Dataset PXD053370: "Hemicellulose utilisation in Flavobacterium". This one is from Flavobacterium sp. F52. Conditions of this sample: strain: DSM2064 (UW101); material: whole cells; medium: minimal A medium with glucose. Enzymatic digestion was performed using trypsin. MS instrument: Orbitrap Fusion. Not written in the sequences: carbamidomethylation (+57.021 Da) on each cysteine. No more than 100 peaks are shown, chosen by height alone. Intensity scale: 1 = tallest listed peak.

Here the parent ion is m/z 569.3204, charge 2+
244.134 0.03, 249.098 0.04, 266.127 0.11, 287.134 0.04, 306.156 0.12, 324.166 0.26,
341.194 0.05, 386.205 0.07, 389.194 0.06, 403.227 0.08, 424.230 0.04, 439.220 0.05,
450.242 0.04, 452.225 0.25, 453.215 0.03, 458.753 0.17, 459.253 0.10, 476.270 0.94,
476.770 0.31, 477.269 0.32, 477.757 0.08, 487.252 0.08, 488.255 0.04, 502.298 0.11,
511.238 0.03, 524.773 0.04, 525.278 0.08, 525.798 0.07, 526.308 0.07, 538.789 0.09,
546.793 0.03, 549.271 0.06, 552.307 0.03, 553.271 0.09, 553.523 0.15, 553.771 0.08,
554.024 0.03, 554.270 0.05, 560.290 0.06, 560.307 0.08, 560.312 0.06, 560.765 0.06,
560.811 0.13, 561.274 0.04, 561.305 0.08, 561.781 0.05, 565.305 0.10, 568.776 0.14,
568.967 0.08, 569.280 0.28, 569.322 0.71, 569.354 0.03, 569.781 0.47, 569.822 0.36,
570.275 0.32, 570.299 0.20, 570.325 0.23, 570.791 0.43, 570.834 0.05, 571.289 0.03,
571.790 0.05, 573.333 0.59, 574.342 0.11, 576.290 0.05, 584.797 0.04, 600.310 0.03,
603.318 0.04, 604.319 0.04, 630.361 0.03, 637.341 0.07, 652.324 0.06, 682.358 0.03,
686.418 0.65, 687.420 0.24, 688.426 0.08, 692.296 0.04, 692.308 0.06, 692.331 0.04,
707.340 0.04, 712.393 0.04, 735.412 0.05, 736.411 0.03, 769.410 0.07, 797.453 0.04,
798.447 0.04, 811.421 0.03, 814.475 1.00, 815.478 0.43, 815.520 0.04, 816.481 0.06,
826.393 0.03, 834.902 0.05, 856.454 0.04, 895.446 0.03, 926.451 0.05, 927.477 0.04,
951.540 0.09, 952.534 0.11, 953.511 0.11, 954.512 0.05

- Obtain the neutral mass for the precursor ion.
  1136.626 Da, found by subtracting 1.00728 from the m/z and multiplying the difference by 2.

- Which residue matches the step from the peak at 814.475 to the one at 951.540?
  The peaks are 137.065 apart, matching histidine (H) with residue mass 137.059.

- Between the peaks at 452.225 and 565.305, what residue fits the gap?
  Here the gap is 113.080, a match for leucine or isoleucine (L/I) with its residue mass of 113.084.

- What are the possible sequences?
  SVHQIAVVER
Posterior probability: 0.99

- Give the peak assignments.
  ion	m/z
y7	814.475
y8++	476.270
p++	569.322
y6	686.418
y5	573.333
y7 M+1	815.478
p++ M+1	569.822
y8++ M+2	477.269
y8++ M+1	476.770
b3	324.166
b4	452.225
y6 M+1	687.420
p++ M+2	570.325
p-NH3++	560.811
b3-H2O	306.156
y4	502.298
y5 M+1	574.342
b5	565.305
y8	951.540
y6 M+2	688.426
y3	403.227
y3-NH3	386.205
y9++	525.798
y7 M+2	816.481
p-H2O++	560.312
b7	735.412
internal HQIA	450.242
a4	424.230
y7-NH3	797.453
y2-NH3	287.134
b7 M+1	736.411

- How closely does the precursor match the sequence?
  The deviation from the calculated m/z of 569.3224 is -3.5 ppm.

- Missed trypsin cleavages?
  No.

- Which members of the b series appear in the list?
  b3, b4, b5 and b7.